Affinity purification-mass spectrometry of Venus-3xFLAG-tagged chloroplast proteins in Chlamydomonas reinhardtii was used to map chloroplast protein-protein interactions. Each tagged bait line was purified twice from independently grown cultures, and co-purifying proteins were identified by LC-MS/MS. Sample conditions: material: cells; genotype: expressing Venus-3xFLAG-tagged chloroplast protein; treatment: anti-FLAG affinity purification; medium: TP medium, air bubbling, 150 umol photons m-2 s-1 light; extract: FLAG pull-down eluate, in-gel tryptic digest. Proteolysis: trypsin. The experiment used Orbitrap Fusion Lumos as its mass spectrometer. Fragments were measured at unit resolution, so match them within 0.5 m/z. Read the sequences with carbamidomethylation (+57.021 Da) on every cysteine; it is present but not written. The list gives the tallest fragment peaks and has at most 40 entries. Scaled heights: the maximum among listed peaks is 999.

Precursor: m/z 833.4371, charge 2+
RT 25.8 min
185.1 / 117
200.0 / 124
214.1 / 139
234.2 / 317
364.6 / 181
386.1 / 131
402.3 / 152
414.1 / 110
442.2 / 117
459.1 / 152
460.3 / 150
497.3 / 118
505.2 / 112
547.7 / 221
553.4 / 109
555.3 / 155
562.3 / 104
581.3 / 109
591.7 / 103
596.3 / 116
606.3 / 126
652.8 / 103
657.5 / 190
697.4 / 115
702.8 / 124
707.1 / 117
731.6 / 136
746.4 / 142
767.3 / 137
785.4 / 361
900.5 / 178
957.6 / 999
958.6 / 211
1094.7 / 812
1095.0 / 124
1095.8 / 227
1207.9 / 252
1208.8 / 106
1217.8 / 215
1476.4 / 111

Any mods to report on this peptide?
Negative.

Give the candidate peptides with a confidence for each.
SGSNLLHGDQQQLLR (confidence 0.99)

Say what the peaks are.
mz,ion
657.5,y5
785.4,y6
900.5,y7
957.6,y8
1094.7,y9
547.7,y9++
1207.9,y10
459.1,b5
746.4,b14++
214.1,b3-H2O
442.2,b5-NH3
555.3,b6-NH3
958.6,y8 iso1
1208.8,y10 iso1

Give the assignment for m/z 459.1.
The ion b5 accounts for m/z 459.1: the first 5 residues (SGSNL), charge 1+.

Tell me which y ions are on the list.
y5, y6, y7, y8, y9 and y10.